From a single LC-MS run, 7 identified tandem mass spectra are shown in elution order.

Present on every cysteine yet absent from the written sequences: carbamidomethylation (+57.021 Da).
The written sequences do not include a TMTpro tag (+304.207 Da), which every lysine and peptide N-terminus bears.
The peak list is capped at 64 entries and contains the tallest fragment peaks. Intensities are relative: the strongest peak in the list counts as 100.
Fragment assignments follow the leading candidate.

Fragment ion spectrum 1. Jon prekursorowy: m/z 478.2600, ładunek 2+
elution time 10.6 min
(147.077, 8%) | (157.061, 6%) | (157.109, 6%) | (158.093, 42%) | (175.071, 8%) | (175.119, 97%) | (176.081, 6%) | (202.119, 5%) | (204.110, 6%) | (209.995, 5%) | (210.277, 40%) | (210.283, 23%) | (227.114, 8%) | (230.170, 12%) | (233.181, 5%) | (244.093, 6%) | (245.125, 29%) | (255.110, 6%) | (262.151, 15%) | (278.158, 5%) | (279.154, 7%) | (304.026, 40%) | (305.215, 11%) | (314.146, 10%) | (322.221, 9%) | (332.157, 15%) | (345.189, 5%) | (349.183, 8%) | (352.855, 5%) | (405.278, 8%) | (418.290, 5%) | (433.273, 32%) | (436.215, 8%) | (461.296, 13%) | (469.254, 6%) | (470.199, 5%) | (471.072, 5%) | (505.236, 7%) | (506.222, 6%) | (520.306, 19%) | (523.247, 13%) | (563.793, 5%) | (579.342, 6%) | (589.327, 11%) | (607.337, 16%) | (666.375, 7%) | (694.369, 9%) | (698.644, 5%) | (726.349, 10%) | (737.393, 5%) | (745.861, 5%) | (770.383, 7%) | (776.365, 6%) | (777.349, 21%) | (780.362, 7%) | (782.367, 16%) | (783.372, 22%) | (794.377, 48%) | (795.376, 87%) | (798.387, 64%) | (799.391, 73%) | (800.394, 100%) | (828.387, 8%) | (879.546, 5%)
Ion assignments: 175.119: y1+ | 262.151: y2+ | 349.183: y3+ | 436.215: y4+ | 523.247: y5+ | 433.273: b2+ | 520.306: b3+ | 607.337: b4+ | 694.369: b5+ | 157.109: y1-H2O+ | 158.093: y1-NH3+ | 245.125: y2-NH3+ | 332.157: y3-NH3+ | 505.236: y5-H2O+ | 506.222: y5-NH3+ | 589.327: b4-H2O+ | 405.278: a2+ | 579.342: a4+ | 666.375: a5+ | 469.254: parent-H2O++ | 305.215: intact tag
Rank 1: AGSSSSR, probability 0.98
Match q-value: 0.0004

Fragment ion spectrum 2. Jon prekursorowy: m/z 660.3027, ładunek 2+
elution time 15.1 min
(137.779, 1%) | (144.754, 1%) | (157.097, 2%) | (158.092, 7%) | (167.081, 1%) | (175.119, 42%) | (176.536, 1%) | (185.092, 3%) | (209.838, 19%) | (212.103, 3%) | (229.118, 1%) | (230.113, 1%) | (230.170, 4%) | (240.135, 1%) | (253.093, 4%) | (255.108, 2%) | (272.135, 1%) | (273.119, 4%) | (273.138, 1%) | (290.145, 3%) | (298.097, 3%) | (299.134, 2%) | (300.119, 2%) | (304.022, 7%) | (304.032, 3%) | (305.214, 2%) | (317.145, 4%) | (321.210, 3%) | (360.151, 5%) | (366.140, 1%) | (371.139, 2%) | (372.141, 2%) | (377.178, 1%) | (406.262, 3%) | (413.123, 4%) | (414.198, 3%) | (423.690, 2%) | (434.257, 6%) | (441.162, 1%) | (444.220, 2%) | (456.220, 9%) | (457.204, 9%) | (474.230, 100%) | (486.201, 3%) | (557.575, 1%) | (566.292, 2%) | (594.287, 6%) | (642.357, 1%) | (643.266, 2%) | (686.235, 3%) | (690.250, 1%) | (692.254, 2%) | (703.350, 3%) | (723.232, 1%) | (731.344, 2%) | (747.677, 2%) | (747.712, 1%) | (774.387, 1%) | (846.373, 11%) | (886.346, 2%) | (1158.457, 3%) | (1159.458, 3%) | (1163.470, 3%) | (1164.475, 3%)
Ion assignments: 175.119: y1+ | 290.145: y2+ | 377.178: y3+ | 474.230: y4+ | 886.346: y7+ | 434.257: b1+ | 594.287: b2+ | 731.344: b3+ | 846.373: b4+ | 423.690: b4++ | 158.092: y1-NH3+ | 272.135: y2-H2O+ | 273.119: y2-NH3+ | 360.151: y3-NH3+ | 456.220: y4-H2O+ | 457.204: y4-NH3+ | 406.262: a1+ | 566.292: a2+ | 703.350: a3+ | 157.097: internal PS-CO | 167.081: internal PS-H2O | 185.092: internal PS | 253.093: internal HD | 298.097: internal CH | 300.119: internal DPS | 413.123: internal CHD | 305.214: intact tag
Rank 1: ECHDPSDR, probability 0.99
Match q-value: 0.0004
Taxon: Rattus norvegicus

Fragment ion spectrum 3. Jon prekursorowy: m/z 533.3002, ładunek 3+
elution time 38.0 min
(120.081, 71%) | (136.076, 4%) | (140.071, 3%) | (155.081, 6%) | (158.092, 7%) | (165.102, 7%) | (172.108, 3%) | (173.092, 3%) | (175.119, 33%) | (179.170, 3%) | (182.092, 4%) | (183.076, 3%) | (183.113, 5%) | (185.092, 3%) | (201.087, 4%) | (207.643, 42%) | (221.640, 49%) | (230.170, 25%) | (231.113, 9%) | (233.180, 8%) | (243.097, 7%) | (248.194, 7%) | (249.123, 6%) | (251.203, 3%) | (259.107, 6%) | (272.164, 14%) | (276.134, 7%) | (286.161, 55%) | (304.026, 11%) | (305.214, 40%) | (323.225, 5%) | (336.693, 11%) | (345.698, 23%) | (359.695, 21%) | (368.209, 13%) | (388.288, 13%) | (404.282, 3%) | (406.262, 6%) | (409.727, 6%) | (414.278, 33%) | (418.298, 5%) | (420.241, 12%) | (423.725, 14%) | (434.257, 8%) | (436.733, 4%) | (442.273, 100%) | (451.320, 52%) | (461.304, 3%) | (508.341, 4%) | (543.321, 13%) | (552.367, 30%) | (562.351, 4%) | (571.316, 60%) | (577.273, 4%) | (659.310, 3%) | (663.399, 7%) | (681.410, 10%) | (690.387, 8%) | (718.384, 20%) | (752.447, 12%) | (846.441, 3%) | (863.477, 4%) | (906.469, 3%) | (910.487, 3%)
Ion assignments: 451.320: y1+ | 552.367: y2+ | 681.410: y3+ | 752.447: y4+ | 442.273: b1+ | 221.640: b1++ | 571.316: b2+ | 286.161: b2++ | 718.384: b3+ | 359.695: b3++ | 846.441: b4+ | 423.725: b4++ | 663.399: y3-H2O+ | 863.477: y5-NH3+ | 414.278: a1+ | 543.321: a2+ | 690.387: a3+ | 173.092: internal AE-CO | 183.076: internal AE-H2O | 201.087: internal AE | 276.134: internal FQ | 120.081: immonium F | 305.214: intact tag
Rank 1: HEFQAETK, probability 0.99
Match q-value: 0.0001
Taxon: Rattus norvegicus

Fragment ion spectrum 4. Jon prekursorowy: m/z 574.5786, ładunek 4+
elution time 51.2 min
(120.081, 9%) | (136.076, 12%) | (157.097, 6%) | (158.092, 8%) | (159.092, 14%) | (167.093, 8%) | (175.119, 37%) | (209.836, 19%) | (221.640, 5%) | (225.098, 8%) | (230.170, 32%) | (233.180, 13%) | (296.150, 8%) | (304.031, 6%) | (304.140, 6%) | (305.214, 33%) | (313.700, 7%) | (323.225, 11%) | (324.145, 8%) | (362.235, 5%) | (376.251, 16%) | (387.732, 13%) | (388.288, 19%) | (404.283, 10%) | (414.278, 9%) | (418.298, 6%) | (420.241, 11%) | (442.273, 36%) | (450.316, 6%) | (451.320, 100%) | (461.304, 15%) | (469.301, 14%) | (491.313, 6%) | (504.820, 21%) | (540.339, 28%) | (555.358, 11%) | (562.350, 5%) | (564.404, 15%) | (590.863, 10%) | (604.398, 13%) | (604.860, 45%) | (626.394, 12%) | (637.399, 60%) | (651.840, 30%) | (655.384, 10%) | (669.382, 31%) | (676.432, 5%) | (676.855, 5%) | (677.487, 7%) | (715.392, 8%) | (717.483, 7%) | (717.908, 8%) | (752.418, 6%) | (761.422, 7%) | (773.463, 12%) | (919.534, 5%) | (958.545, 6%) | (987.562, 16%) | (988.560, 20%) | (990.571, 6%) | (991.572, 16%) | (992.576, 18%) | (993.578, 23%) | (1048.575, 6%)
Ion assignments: 451.320: y1+ | 637.399: y2+ | 387.732: y3++ | 958.545: y5+ | 376.251: b1+ | 469.301: b3++ | 504.820: b4++ | 540.339: b5++ | 604.860: b6++ | 669.382: b7++ | 717.908: b8++ | 761.422: b9++ | 752.418: b9-H2O++ | 159.092: immonium W | 305.214: intact tag
Rank 1: AKEAAEEPSHWK, probability 0.99
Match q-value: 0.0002

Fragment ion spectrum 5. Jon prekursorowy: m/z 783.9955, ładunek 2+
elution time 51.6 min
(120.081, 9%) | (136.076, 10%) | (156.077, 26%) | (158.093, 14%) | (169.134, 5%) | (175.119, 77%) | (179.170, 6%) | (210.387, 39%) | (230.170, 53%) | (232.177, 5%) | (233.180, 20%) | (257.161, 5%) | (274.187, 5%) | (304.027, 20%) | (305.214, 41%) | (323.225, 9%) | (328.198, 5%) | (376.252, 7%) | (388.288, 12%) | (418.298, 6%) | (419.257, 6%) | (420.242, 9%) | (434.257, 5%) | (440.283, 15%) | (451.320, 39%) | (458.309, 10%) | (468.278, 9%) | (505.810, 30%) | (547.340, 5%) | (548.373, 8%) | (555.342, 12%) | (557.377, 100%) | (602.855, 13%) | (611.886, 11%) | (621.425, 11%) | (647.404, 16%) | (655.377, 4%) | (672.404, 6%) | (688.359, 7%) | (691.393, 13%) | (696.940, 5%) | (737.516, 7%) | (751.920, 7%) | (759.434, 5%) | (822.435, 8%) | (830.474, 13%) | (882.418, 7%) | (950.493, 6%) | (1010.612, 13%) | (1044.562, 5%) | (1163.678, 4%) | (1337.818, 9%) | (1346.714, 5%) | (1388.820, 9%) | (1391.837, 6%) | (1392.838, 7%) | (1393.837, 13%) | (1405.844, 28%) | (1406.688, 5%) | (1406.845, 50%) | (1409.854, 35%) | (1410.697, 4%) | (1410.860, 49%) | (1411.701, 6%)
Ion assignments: 175.119: y1+ | 274.187: y2+ | 458.309: y4+ | 557.377: y5+ | 672.404: y6+ | 759.434: y7+ | 830.474: y8+ | 737.516: b1+ | 1010.612: b4+ | 505.810: b4++ | 555.342: b5++ | 611.886: b6++ | 647.404: b7++ | 696.940: b8++ | 158.093: y1-NH3+ | 257.161: y2-NH3+ | 328.198: y3-NH3+ | 655.377: y6-NH3+ | 305.214: intact tag
Rank 1: KASDVLAVR, probability 0.99
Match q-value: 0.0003
Taxon: Rattus norvegicus

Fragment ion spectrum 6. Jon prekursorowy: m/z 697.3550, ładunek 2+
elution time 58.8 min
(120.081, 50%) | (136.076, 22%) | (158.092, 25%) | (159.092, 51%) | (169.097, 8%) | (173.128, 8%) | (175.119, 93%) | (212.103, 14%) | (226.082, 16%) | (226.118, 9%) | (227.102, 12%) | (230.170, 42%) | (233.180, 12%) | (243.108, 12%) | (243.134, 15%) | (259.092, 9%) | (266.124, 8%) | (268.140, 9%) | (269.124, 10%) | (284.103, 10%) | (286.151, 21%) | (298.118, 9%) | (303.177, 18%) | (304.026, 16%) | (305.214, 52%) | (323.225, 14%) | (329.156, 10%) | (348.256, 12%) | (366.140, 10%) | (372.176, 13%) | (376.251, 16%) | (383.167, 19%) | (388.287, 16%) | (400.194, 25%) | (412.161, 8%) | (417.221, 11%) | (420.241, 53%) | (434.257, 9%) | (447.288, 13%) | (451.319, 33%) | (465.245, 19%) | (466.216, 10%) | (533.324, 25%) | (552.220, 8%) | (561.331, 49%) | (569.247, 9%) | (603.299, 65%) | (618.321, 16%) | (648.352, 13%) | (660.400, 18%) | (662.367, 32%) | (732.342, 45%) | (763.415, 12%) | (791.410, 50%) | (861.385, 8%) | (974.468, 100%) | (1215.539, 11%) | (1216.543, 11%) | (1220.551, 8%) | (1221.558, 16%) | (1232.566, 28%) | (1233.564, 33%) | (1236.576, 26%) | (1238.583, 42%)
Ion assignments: 175.119: y1+ | 303.177: y2+ | 417.221: y3+ | 603.299: y4+ | 732.342: y5+ | 861.385: y6+ | 974.468: y7+ | 420.241: b1+ | 533.324: b2+ | 662.367: b3+ | 791.410: b4+ | 158.092: y1-NH3+ | 286.151: y2-NH3+ | 400.194: y3-NH3+ | 763.415: a4+ | 243.108: internal NQ | 243.134: internal LE | 259.092: internal EE | 372.176: internal LEE | 159.092: immonium W | 305.214: intact tag
Rank 1: DLEEWNQR, probability 0.99
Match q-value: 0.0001
Taxon: Rattus norvegicus

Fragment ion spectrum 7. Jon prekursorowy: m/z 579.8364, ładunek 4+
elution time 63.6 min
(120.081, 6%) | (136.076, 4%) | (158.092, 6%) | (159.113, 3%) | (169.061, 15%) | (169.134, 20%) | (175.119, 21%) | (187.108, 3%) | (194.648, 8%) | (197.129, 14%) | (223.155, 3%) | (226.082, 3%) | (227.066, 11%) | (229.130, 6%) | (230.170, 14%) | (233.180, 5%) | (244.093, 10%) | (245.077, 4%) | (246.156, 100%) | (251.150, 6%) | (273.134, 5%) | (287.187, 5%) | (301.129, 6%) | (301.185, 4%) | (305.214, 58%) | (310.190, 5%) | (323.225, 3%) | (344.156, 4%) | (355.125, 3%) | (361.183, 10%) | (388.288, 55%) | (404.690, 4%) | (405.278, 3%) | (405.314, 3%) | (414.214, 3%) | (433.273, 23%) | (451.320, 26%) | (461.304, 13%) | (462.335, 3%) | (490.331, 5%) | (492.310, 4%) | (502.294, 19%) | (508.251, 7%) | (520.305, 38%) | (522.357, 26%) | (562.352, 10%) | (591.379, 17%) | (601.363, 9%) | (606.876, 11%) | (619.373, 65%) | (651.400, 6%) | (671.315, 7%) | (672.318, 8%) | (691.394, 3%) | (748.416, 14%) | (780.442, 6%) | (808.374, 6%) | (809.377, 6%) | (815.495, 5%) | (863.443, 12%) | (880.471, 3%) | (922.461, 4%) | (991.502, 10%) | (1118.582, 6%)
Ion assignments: 451.320: y1+ | 522.357: y2+ | 651.400: y3+ | 780.442: y4+ | 606.876: y5++ | 433.273: b1+ | 520.305: b2+ | 619.373: b3+ | 748.416: b4+ | 863.443: b5+ | 991.502: b6+ | 502.294: b2-H2O+ | 601.363: b3-H2O+ | 405.278: a1+ | 492.310: a2+ | 591.379: a3+ | 691.394: internal KEE | 305.214: intact tag
Rank 1: QSVEDQIKEEAK, probability 0.99
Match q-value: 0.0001
Taxon: Rattus norvegicus

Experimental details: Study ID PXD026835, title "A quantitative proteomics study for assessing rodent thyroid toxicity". Sample species: Rattus norvegicus. Tissue lysed in RIPA buffer with inhibitors; SP3 digestion with trypsin; TMTpro 16-plex labelling; two fractions; nano-LC (UltiMate 3000, NanoMate ESI) on Q Exactive HF, top-15 data-dependent acquisition. Recorded for this sample: strain: Wistar (RjHan:WI), male; material: liver; fraction: 2. Proteolytic enzyme: trypsin. The instrument in this experiment was Q Exactive HF; ions were fragmented by HCD.